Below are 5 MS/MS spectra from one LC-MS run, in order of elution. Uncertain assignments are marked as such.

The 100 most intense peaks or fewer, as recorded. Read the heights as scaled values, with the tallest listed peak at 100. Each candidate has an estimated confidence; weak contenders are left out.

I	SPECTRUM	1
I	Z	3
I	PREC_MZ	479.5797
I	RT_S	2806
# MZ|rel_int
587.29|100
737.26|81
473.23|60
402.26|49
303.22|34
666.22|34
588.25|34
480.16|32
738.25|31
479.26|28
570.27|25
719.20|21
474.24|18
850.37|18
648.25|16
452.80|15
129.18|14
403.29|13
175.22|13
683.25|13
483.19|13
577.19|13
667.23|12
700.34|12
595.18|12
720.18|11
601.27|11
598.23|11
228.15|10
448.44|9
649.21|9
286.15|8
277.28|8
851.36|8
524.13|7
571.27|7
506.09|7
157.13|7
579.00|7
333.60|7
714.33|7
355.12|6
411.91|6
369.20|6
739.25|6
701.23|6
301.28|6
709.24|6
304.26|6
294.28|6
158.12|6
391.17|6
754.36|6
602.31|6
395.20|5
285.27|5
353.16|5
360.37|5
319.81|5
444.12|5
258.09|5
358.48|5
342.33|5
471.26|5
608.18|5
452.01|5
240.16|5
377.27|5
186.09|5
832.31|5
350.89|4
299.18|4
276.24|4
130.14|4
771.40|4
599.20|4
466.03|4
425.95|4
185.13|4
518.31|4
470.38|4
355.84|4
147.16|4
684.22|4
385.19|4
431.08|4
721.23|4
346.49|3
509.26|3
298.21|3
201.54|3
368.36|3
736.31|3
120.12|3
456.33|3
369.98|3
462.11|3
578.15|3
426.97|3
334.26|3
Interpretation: Q(+0.98)QHEAAALNAVQR
Match confidence: favoured, 80%
Close rivals: QQ(+0.98)HEAAALNAVQR, outside chance, 15%
Same sequence; the site is what is uncertain.
Peaks accounted for (best match): 175.22 -> y(1); 258.09 -> b(2); 286.15 -> y(2)-NH3; 303.22 -> y(2); 395.20 -> b(3); 402.26 -> y(3); 403.29 -> y(3) M+1; 473.23 -> y(4); 474.24 -> y(4) M+1; 483.19 -> b(9)++; 524.13 -> b(4); 570.27 -> y(5)-NH3; 571.27 -> y(5)-NH3 M+1; 577.19 -> b(5)-H2O; 587.29 -> y(5); 588.25 -> y(5) M+1; 595.18 -> b(5); 648.25 -> b(6)-H2O; 649.21 -> b(6)-H2O M+1; 666.22 -> b(6); 667.23 -> b(6) M+1; 700.34 -> y(6); 701.23 -> y(6) M+1; 737.26 -> b(7); 738.25 -> b(7) M+1; 771.40 -> y(7); 850.37 -> b(8); 851.36 -> b(8) M+1

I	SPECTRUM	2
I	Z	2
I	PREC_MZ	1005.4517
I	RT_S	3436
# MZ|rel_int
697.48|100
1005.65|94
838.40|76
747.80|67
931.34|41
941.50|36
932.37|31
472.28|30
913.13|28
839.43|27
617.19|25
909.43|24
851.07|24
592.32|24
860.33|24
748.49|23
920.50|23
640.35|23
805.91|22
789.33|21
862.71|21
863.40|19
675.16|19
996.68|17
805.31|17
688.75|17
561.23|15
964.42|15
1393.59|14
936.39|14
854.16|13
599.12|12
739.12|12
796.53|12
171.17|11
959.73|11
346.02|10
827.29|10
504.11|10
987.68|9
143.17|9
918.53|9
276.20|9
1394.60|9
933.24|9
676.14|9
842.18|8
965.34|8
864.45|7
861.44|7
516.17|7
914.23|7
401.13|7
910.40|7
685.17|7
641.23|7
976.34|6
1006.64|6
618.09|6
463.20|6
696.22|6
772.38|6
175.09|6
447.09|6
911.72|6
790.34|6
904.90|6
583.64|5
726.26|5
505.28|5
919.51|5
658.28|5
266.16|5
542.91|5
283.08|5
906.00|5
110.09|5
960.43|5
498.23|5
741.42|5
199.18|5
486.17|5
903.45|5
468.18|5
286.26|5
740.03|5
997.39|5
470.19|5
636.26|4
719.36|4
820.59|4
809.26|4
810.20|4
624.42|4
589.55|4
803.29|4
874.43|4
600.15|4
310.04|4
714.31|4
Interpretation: GLDDDTPLHDAANNGH(+57.02)YK
Match confidence: favoured, 75%
Close rivals: something unlisted, outside chance, 25%
Peaks accounted for: 110.09 -> Imm-H; 143.17 -> a(2); 171.17 -> b(2); 310.04 -> y(2); 401.13 -> b(4); 486.17 -> y(3)-H2O; 498.23 -> b(5)-H2O; 504.11 -> y(3); 516.17 -> b(5); 561.23 -> y(4); 592.32 -> y(10)++; 599.12 -> b(6)-H2O; 617.19 -> b(6); 618.09 -> b(6) M+1; 658.28 -> y(5)-NH3; 675.16 -> y(5); 676.14 -> y(5) M+1; 696.22 -> b(7)-H2O; 697.48 -> y(12)++; 714.31 -> b(7); 747.80 -> y(13)++; 772.38 -> y(6)-NH3; 789.33 -> y(6); 790.34 -> y(6) M+1; 796.53 -> y(14)-H2O++; 805.31 -> y(14)++; 809.26 -> b(8)-H2O; 827.29 -> b(8); 860.33 -> y(7); 861.44 -> y(7) M+1; 920.50 -> y(16)++; 931.34 -> y(8); 932.37 -> y(8) M+1; 936.39 -> a(9); 964.42 -> b(9); 965.34 -> b(9) M+1; 996.68 -> parent-H2O++; 1393.59 -> y(12); 1394.60 -> y(12) M+1

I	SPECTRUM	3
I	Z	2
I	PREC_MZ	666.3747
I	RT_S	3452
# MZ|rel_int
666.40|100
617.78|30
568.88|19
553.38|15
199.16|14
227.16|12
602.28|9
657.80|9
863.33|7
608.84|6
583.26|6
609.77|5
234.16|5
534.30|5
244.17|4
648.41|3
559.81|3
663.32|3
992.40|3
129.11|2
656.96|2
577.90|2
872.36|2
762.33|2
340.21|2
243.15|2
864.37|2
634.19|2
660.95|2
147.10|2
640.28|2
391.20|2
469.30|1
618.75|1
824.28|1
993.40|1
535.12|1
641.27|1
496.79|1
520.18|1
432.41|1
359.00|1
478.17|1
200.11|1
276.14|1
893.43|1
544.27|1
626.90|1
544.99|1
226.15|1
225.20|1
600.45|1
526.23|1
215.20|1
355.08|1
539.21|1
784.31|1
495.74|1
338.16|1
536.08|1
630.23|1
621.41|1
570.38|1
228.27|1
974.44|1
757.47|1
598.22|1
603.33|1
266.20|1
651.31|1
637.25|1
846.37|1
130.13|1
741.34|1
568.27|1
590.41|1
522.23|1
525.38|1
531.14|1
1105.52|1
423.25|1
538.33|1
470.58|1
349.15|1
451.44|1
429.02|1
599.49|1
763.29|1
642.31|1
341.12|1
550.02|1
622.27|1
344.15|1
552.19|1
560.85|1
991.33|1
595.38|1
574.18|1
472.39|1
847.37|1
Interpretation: LILETVK(+57.02)EDSK
Match confidence: favoured, 65%
Close rivals: LILETVKE(+57.02)DSK, outside chance, 10%; something unlisted, outside chance, 25%
Same sequence; the site is what is uncertain.
Peaks accounted for (best match): 129.11 -> y(1)-H2O; 147.10 -> y(1); 199.16 -> a(2); 227.16 -> b(2); 234.16 -> y(2); 340.21 -> b(3); 349.15 -> y(3); 469.30 -> b(4); 478.17 -> y(4); 552.19 -> b(5)-H2O; 553.38 -> y(9)++; 570.38 -> b(5); 651.31 -> b(6)-H2O; 663.32 -> y(5); 762.33 -> y(6); 763.29 -> y(6) M+1; 846.37 -> y(7)-NH3; 863.33 -> y(7); 864.37 -> y(7) M+1; 974.44 -> y(8)-H2O; 992.40 -> y(8); 993.40 -> y(8) M+1; 1105.52 -> y(9)

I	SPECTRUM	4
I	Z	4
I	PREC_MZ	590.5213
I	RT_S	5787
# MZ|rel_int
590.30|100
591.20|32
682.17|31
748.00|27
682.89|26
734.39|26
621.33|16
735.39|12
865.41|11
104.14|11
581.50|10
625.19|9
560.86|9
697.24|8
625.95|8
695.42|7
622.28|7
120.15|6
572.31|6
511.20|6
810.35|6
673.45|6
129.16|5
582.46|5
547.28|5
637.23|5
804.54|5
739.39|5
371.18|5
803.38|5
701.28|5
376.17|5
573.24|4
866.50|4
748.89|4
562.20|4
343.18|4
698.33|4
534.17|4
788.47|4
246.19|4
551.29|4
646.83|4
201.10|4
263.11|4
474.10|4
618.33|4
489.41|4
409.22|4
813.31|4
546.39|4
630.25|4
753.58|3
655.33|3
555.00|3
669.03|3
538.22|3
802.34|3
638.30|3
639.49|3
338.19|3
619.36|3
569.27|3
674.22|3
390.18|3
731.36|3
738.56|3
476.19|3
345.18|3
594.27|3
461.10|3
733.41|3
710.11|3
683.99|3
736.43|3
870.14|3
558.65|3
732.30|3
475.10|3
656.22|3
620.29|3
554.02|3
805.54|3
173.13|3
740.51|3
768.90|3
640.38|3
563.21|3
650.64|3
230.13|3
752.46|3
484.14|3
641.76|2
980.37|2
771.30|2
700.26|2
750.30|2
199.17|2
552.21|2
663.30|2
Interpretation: M(+15.99)N(+0.98)GHHQQNGVENMMLFEVVK
Match confidence: probable, 90%
Calculated monoisotopic mass: 2358.0555 Da | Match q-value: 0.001 | Protein: Cohesin subunit SA-2 (Stag2, O35638) | Taxon: Mus musculus | Residues whose order the peaks leave open: M1-N2, G3-H5, Q6-V10, F16-E17, V19-K20
Peaks accounted for: 104.14 -> Imm-M; 246.19 -> y(2); 263.11 -> b(2); 345.18 -> y(3); 560.86 -> b(10)++; 594.27 -> b(5); 621.33 -> y(5); 622.28 -> y(5) M+1; 625.19 -> b(11)++; 682.17 -> b(12)++; 734.39 -> y(6); 735.39 -> y(6) M+1; 748.00 -> b(13)++; 813.31 -> b(14)++; 865.41 -> y(7); 866.50 -> y(7) M+1; 870.14 -> b(15)++

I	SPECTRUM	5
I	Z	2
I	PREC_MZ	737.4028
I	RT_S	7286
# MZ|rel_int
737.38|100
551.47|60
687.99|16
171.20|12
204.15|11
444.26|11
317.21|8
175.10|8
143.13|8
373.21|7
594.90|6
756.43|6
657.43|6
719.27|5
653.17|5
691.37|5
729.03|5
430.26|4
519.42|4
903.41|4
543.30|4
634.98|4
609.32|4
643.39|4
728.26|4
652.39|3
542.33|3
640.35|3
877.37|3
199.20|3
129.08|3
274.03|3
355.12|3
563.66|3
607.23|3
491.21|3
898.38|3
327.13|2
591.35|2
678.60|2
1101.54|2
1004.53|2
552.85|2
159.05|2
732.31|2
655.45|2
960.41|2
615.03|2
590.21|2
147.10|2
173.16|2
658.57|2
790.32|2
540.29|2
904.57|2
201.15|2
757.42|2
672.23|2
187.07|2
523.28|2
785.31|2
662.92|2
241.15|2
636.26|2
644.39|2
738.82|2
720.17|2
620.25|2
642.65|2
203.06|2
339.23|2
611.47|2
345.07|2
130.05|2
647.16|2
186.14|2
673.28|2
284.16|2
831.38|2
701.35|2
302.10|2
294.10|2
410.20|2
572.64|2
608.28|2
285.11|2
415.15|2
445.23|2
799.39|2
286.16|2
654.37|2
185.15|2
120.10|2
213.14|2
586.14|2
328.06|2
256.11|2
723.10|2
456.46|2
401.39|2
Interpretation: VAN(+0.98)SPTM(+15.99)VNLLLGK
Match confidence: secure, 98%
Calculated monoisotopic mass: 1472.7909 Da | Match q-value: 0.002 | Protein: Ankyrin repeat domain-containing protein 11 (Ankrd11, E9Q4F7) | Taxon: Mus musculus | Residues whose order the peaks leave open: T6-M7, N9-L10
Peaks accounted for: 129.08 -> y(1)-H2O; 143.13 -> a(2); 147.10 -> y(1); 171.20 -> b(2); 186.14 -> y(2)-H2O; 187.07 -> y(2)-NH3; 204.15 -> y(2); 317.21 -> y(3); 355.12 -> b(4)-H2O; 373.21 -> b(4); 430.26 -> y(4); 551.47 -> y(10)++; 594.90 -> y(11)++; 640.35 -> y(6)-NH3; 657.43 -> y(6); 658.57 -> y(6) M+1; 687.99 -> y(13)++; 701.35 -> b(7)-NH3; 756.43 -> y(7); 757.42 -> y(7) M+1; 799.39 -> b(8)-H2O; 1004.53 -> y(9); 1101.54 -> y(10)

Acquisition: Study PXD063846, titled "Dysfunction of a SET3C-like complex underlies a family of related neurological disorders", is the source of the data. In terms of species, the sample is from Mus musculus. Recorded for this sample: material: cells; treatment: bait: wild-type EGFP-ANKRD11. The proteins were cleaved with trypsin. The technique used to fragment the peptides was HCD. Expect fragment mass errors of up to 0.5 m/z.